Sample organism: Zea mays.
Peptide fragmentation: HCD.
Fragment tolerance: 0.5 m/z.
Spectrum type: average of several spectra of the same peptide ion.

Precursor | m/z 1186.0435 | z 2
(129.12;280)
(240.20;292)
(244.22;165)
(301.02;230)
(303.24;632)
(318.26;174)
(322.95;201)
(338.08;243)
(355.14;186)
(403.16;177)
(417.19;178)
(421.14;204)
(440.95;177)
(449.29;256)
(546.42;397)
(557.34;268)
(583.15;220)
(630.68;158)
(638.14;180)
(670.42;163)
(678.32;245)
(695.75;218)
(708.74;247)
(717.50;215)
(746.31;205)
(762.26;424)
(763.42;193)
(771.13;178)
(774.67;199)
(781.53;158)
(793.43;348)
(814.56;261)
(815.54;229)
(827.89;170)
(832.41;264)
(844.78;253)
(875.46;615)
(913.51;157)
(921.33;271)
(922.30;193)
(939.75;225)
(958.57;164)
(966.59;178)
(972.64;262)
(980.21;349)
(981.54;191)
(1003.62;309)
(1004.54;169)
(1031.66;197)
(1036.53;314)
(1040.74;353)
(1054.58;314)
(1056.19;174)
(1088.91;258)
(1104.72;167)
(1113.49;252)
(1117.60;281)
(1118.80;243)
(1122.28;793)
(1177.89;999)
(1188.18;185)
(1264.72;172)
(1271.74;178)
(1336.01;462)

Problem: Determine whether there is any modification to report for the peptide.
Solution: No, there is none to report.

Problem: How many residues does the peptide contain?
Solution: 19 amino acid residues.

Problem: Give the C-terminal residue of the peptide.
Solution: K (lysine).

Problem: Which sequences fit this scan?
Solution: KYEQEDQDAFNQLSEQDRK
Estimated confidence: high, 99%

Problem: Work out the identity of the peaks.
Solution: y2 303.24; y4 546.42; y6 762.26; y7 875.46; y8 1003.62; y9 1117.60; y10 1264.72; y11 1336.01; y17++ 1040.74; y18++ 1122.28; b3 421.14; b5 678.32; b6 793.43; b7 921.33; b8 1036.53; y1-H2O 129.12; b3-H2O 403.16; y6 iso1 763.42; b7 iso1 922.30; y8 iso1 1004.54

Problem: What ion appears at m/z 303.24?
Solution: m/z 303.24, ion y2, the last 2 residues (RK), charge 1+.

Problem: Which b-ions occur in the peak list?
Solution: b3, b5, b6, b7 and b8.

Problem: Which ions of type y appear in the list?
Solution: y2, y4, y6, y7, y8, y9, y10, y11, y17 and y18.